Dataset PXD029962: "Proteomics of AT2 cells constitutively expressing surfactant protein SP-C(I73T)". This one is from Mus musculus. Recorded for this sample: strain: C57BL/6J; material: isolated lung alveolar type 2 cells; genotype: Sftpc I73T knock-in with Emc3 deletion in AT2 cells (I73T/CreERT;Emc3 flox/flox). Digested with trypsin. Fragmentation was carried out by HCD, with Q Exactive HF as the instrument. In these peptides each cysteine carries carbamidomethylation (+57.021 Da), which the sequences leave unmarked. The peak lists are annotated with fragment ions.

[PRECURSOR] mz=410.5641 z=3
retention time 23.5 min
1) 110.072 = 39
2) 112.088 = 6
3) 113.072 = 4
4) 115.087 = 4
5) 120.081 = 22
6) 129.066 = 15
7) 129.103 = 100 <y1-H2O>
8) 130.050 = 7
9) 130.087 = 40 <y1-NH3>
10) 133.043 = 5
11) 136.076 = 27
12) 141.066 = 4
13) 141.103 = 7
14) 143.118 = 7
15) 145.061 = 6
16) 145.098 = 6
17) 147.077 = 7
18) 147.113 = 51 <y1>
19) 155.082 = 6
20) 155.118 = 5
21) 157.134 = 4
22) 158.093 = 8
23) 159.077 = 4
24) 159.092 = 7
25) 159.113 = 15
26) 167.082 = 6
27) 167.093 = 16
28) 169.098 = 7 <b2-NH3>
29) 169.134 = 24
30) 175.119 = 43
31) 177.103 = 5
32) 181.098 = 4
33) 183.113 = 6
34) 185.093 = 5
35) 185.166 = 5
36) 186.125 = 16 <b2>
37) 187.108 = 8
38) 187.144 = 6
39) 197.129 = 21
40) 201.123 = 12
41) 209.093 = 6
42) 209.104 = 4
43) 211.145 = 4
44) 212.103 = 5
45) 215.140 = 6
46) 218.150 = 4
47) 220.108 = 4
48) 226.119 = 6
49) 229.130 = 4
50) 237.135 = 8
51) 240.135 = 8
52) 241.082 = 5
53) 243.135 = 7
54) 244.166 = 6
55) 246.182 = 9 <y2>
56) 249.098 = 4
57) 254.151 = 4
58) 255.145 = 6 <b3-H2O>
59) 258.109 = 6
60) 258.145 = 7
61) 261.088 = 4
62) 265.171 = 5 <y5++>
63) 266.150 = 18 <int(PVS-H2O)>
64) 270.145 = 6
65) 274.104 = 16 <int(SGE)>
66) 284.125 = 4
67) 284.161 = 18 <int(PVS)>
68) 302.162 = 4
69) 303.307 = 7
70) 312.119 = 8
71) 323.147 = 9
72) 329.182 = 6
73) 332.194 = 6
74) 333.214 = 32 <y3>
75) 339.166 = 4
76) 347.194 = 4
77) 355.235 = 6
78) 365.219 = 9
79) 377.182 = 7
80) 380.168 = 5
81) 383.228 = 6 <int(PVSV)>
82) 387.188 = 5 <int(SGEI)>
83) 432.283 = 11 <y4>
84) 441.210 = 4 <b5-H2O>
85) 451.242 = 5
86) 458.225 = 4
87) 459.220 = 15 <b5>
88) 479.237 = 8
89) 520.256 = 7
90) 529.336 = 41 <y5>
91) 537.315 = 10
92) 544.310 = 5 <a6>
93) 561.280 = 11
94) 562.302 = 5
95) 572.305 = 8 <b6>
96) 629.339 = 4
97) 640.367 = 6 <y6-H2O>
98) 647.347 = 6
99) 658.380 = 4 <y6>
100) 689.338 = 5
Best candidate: GKSGEIEPVSVK
Certainty: 0.99
Formula: C53H92N14O19 | Calculated monoisotopic mass: 1228.6663 Da | Error: +3.4 ppm | Explained intensity: 40% | Bond coverage: 8 of 11 | Observed mass: 1228.670 Da